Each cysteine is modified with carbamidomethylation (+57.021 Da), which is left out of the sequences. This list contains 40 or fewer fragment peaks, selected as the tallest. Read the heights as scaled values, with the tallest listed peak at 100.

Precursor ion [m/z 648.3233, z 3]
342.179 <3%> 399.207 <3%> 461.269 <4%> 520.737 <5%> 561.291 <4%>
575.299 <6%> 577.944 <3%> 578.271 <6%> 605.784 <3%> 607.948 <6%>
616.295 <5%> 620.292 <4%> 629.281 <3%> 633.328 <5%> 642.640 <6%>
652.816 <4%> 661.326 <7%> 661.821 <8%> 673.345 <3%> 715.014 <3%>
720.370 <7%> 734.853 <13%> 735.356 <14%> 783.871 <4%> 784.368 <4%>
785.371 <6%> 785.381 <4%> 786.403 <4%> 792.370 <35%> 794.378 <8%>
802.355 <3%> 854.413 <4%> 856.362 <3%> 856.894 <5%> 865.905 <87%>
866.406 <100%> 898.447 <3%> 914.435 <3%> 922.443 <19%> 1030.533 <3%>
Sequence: VLFDFLREEMSDDKAK (high)
Elemental formula: C86H135N21O28S; Theoretical neutral mass: 1941.9506 Da; Mass error: -1.3 ppm; Explained intensity: 76%; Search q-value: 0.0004; Observed mass: 1941.948 Da
Ions assigned:
  461.269 y4
  575.299 b9++
  642.640 p-NH3+++
  652.816 y11-NH3++
  661.326 y11++
  734.853 y12++
  735.356 y12++ M+1
  783.871 y13-NH3++
  784.368 y13-NH3++ M+1
  792.370 y13++
  794.378 y7
  854.413 b14-H2O++
  856.894 y14-H2O++
  865.905 y14++
  866.406 y14++ M+1
  922.443 y15++

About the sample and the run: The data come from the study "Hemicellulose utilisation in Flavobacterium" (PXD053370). Taxonomy: Flavobacterium sp. F52. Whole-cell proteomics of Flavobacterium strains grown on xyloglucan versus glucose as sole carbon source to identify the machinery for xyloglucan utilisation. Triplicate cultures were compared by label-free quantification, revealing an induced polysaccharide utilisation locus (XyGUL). Proteolytic enzyme: trypsin. The measurements were made on Orbitrap Fusion.